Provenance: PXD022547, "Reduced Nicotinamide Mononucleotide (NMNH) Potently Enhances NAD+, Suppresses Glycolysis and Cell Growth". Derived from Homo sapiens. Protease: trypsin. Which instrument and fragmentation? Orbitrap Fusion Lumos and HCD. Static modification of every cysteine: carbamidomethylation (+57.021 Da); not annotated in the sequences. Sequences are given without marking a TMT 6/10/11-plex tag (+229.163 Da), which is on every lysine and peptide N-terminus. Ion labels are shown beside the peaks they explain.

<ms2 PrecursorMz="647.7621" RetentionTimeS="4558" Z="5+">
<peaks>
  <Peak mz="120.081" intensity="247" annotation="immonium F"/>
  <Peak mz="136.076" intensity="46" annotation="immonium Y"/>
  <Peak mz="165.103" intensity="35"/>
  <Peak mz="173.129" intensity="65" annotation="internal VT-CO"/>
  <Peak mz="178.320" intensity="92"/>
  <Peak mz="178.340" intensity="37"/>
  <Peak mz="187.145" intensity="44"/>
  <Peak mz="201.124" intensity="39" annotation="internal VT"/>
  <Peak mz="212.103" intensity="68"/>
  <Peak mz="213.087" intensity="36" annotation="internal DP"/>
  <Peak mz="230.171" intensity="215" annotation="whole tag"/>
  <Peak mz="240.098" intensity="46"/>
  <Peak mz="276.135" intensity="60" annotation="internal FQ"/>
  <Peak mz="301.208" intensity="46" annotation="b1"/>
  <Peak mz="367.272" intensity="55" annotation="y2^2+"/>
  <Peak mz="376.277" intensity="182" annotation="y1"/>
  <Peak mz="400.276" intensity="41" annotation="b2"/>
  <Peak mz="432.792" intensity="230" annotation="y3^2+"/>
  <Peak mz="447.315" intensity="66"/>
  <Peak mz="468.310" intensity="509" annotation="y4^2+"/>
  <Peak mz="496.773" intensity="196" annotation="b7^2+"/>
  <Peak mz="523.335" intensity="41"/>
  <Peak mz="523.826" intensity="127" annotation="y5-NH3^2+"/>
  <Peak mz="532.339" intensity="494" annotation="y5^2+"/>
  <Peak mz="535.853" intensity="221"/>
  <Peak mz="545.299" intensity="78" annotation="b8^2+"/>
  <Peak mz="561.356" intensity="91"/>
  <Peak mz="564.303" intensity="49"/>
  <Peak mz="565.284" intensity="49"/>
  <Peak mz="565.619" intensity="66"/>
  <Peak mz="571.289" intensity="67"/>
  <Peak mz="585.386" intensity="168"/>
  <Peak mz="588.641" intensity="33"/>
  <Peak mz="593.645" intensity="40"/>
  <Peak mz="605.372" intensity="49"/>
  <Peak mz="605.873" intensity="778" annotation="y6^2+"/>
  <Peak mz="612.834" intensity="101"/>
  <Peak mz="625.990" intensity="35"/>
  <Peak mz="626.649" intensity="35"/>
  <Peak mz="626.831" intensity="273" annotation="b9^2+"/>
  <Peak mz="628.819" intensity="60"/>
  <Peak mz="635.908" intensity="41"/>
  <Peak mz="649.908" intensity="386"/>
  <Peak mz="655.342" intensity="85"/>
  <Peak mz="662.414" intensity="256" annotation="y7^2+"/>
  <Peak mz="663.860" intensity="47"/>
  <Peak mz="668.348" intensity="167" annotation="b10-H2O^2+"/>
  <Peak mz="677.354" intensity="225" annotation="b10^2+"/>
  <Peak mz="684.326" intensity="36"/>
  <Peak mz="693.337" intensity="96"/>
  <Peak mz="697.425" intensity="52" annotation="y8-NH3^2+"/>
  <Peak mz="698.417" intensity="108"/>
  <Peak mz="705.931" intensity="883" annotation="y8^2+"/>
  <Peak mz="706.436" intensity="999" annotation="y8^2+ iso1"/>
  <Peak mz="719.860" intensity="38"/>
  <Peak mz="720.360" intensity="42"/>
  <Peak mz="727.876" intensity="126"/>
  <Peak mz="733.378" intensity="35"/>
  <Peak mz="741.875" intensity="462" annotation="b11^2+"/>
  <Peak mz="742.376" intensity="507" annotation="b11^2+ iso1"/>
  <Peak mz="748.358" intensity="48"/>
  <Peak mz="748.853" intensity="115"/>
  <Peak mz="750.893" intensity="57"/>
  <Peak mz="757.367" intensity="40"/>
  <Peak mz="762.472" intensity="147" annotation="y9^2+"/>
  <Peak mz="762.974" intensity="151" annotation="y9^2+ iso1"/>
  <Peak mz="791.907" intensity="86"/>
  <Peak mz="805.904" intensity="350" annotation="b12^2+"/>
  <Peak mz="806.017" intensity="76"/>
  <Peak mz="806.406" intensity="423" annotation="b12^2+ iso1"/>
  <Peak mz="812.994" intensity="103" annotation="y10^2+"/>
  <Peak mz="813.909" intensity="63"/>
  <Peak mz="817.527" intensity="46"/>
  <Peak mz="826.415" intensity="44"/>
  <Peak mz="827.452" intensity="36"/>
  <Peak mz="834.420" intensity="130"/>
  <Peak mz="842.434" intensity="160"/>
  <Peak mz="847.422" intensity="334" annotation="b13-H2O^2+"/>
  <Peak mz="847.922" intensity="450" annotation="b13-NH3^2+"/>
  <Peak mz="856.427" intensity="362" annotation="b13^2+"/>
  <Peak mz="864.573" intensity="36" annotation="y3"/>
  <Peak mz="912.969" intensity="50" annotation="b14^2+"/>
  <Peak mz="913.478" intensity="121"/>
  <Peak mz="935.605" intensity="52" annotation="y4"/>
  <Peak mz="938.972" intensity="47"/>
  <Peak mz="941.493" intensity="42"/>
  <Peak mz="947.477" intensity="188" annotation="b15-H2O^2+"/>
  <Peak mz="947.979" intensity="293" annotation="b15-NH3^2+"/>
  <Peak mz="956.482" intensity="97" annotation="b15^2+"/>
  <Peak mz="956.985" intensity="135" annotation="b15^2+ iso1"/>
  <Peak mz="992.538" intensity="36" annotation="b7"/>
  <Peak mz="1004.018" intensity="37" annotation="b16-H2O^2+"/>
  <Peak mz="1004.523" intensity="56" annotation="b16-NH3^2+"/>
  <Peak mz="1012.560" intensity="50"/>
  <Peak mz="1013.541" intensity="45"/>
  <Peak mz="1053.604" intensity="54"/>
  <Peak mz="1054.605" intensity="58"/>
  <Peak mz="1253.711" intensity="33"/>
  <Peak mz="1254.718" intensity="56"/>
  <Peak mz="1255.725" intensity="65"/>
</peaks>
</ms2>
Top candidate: AVTGYRDPYTEQTISLFQAMKK, 0.99
Mods: only the fixed ones; Elemental formula: C138[13C]12H239N32[15N]3O41S; Monoisotopic mass: 3233.7727 Da; Explained intensity: 73%; Protein match: Plectin (PLEC, Q15149); Protein positions: 3904-3925; Organism: Homo sapiens; Neutral mass: 3233.774 Da